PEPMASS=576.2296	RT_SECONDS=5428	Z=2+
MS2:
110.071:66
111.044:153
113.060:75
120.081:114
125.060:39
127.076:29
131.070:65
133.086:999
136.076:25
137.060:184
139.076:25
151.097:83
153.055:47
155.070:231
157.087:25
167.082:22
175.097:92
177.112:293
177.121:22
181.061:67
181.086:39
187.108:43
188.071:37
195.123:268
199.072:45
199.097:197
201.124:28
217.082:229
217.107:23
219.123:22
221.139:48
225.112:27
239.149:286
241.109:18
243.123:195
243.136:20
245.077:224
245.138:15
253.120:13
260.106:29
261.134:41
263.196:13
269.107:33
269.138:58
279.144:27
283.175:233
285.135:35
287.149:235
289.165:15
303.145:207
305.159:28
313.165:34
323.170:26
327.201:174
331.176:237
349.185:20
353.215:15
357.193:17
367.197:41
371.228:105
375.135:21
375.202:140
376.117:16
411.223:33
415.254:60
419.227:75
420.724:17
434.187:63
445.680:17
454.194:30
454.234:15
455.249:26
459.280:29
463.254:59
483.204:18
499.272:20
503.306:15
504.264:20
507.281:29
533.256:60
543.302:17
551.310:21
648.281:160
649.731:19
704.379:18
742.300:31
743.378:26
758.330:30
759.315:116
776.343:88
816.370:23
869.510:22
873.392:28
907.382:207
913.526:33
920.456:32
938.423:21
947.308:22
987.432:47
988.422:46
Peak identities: immonium H = 110.071, immonium F = 120.081, a2 = 217.082, b2 = 245.077, y2-H2O = 285.135, y2 = 303.145, int. MQD = 375.135, b3 = 376.117, y3 = 434.187, y7-NH3++ = 445.680, y7++ = 454.194, int. DVMH = 483.204, y4 = 533.256, y5 = 648.281, y6-H2O = 758.330, y6-NH3 = 759.315, y6 = 776.343, y7 = 907.382
First choice: DEMQDVMHF - almost certain
Mods: none
Molecular formula: C48H70N12O17S2
Precursor error: +2.0 ppm
Explained intensity: 22%
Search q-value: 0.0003
Taxon: Homo sapiens
Observed mass: 1150.445 Da
Residues the ladder does not order: D1-E2, H8-F9

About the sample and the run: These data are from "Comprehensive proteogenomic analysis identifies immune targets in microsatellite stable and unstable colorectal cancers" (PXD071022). Sample source (organism): Homo sapiens. Recorded for this sample: material: primary tumor tissue (large intestine); clinical group: colorectal adenocarcinoma; extract: HLA class I peptides (W6/32 immunoprecipitation). Data were acquired on peptides that had not been treated with a protease. Measured on Orbitrap Ascend.